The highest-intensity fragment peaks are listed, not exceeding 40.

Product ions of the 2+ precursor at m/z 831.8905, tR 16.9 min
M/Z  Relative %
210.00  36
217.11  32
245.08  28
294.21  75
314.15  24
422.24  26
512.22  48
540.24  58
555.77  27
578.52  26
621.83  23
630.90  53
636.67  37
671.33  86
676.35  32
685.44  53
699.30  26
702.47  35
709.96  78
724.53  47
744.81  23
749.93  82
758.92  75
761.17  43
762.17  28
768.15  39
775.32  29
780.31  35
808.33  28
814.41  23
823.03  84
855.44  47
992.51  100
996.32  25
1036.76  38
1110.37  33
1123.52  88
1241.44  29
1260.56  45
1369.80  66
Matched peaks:
992.51 → y8
1123.52 → y9
671.33 → b6
823.03 → parent-H2O++
709.96 → y12++
758.92 → b13++
294.21 → y2
540.24 → b5
630.90 → y10++
685.44 → b12++
855.44 → y7
724.53 → y6
1260.56 → y10
1110.37 → b10
217.11 → a2
775.32 → y13++
1241.44 → b11
245.08 → b2
808.33 → b7
555.77 → b10++
422.24 → y3
996.32 → b9
314.15 → b3-H2O
Peptide call: LMSAHMHMGNMKFK
Reliability: 0.99
Modifications: none
Calculated mass: 1661.7663 Da
Precursor error: +0.1 ppm
Matched intensity: 65%
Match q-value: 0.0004
Precursor neutral mass: 1661.766 Da

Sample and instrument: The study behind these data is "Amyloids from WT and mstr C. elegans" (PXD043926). Origin (species): Caenorhabditis elegans. Proteins were subjected to digestion with trypsin. The peptide ions were fragmented by HCD; the mass spectrometer was Orbitrap Fusion Lumos. Fragment m/z values are accurate only to about 0.5.